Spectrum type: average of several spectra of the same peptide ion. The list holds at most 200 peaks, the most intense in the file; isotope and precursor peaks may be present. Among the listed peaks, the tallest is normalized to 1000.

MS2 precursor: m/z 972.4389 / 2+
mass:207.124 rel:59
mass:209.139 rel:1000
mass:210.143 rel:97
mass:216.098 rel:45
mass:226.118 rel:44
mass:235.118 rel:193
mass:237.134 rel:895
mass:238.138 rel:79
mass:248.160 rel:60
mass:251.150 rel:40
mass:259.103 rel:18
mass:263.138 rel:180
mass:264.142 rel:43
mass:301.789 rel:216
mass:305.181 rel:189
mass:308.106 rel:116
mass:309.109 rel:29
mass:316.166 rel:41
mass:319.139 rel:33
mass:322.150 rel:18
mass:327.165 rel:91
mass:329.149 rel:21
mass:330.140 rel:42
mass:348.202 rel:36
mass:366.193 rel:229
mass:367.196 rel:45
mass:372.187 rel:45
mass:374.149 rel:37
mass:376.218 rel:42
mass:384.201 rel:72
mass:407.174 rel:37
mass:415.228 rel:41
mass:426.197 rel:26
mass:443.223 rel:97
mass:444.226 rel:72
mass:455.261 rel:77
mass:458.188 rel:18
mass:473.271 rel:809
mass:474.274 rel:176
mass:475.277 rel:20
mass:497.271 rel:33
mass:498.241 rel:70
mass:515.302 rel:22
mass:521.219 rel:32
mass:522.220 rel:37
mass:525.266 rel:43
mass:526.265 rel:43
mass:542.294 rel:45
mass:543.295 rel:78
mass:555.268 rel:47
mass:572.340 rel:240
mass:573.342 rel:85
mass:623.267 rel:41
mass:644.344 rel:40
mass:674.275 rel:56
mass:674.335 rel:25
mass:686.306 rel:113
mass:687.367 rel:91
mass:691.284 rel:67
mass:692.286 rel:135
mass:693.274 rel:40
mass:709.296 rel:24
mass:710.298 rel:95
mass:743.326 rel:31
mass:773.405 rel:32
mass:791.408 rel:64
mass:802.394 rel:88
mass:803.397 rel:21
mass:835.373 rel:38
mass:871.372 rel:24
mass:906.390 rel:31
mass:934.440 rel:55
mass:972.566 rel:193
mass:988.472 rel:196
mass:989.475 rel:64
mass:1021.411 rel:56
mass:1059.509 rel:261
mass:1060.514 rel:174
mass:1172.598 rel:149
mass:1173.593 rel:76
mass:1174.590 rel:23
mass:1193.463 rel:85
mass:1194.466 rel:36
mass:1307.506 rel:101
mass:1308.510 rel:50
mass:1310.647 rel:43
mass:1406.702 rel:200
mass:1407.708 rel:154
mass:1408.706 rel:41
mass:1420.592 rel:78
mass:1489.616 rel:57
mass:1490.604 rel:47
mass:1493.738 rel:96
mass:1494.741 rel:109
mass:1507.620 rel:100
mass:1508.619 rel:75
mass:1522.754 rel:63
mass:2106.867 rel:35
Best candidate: HVFNGMGYDGDNISPHLA
Certainty: confident
Molecular formula: C85H122N24O27S | Calculated monoisotopic mass: 1942.8632 Da | Share of listed intensity explained: 35% | Cleavages seen: 13 of 17 | Taxon: Escherichia coli | Order not shown by the fragments: H1-V2, G10-D11, P15-H16, L17-A18
Fragment ions: 237.134 -> b2, 384.201 -> b3, 498.241 -> b4, 555.268 -> b5, 686.306 -> b6, 743.326 -> b7, 906.390 -> b8, 1021.411 -> b9, 1193.463 -> b11, 1307.506 -> b12, 1420.592 -> b13, 1507.620 -> b14, 871.372 -> b16 2+, 366.193 -> b3-H2O, 1489.616 -> b14-H2O, 209.139 -> a2, 319.139 -> FNG internal, 322.150 -> SPH internal, 348.202 -> PHL internal, 210.143 -> a2 13C, 238.138 -> b2 13C, 367.196 -> b3-H2O 13C, 1194.466 -> b11 13C, 1308.510 -> b12 13C, 1490.604 -> b14-H2O 13C, 1508.619 -> b14 13C

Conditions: Sample: Escherichia coli. Ion dissociation was performed by HCD.